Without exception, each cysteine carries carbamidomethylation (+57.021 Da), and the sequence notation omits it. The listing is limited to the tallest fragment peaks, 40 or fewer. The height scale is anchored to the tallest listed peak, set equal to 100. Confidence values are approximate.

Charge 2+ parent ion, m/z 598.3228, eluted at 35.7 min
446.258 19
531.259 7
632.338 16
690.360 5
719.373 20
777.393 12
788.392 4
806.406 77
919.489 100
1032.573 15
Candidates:
#1 YLISSWGIEK (confidence 0.99)
PTMs: none
Formula: C57H86N12O16
Calculated mass: 1194.6285 Da
Precursor mass error: +2.1 ppm
Explained intensity: 92%
Bond coverage: 6 of 9
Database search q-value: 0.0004
Observed mass: 1194.631 Da
Fragment assignments: 446.258 -> y4; 632.338 -> y5; 719.373 -> y6; 806.406 -> y7; 919.489 -> y8; 1032.573 -> y9; 788.392 -> y7-H2O

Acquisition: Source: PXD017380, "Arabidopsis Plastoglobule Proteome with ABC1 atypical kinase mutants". The sample analysed here came from Arabidopsis thaliana. Recorded for this sample: strain: Col-0; time: 2.5 weeks growth; medium: soil, 16 hour photoperiod. Protease: trypsin. The data come from Q Exactive.